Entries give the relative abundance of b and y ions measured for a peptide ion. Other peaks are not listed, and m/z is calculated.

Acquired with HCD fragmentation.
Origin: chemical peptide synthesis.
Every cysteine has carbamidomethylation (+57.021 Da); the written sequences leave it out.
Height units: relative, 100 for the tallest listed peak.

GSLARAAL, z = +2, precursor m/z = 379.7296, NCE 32
132.102|14 "y1"
145.061|8 "b2"
203.139|3 "y2"
307.703|2 "y6++"
430.277|13 "y4"
485.283|7 "b5"
501.314|100 "y5"
556.320|6 "b6"
614.398|45 "y6"
627.357|7 "b7"

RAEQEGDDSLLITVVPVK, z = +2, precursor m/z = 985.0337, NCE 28
147.113|12 "y1"
343.234|100 "y3"
357.188|4 "b3"
442.302|17 "y4"
541.371|4 "y5"
551.244|8 "b10++"
607.786|27 "b11++"
614.289|9 "b5"
642.419|7 "y6"
664.328|19 "b12++"
714.852|23 "b13++"
764.386|5 "b14++"
786.338|11 "b7"
813.920|6 "b15++"
901.365|17 "b8"
988.397|5 "b9"
1068.703|7 "y10"
1101.481|17 "b10"
1183.730|5 "y11"
1214.565|17 "b11"
1327.649|10 "b12"
1428.697|4 "b13"
1527.765|9 "b14"
1626.833|32 "b15"

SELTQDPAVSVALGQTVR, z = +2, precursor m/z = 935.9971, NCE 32
175.119|5 "y1"
217.082|30 "b2"
274.187|2 "y2"
330.166|15 "b3"
375.235|4 "y3"
431.214|13 "b4"
503.294|2 "y4"
559.272|3 "b5"
560.315|16 "y5"
599.351|3 "y12++"
673.399|10 "y6"
674.299|7 "b6"
744.436|19 "y7"
842.389|2 "b8"
843.505|10 "y8"
930.537|45 "y9"
941.457|3 "b9"
1029.605|11 "y10"
1100.642|6 "y11"
1197.695|100 "y12"
1312.722|27 "y13"
1440.781|9 "y14"
1541.828|5 "y15"

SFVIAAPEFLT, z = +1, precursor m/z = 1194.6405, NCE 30
235.108|35 "b2"
334.176|60 "b3"
380.218|10 "y3"
447.260|20 "b4"
518.297|33 "b5"
589.334|15 "b6"
606.313|100 "y5"
677.350|18 "y6"

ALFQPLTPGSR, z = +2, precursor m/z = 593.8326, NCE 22
185.128|7 "b2"
332.197|12 "b3"
364.208|6 "y7++"
416.225|17 "y4"
428.238|10 "y8++"
460.255|23 "b4"
501.772|19 "y9++"
517.273|5 "y5"
557.308|1 "b5"
558.314|2 "y10++"
630.357|3 "y6"
670.392|2 "b6"
727.410|100 "y7"
771.440|6 "b7"
855.468|9 "y8"
1002.537|5 "y9"

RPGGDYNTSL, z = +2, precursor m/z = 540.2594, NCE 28
132.102|41 "y1"
219.134|100 "y2"
254.161|8 "b2"
320.182|10 "y3"
323.651|2 "b6++"
368.204|2 "b4"
380.672|28 "b7++"
431.196|59 "b8++"
474.712|16 "b9++"
483.231|30 "b5"
646.294|37 "b6"
760.337|93 "b7"
826.358|1 "y8"
861.385|97 "b8"
948.417|41 "b9"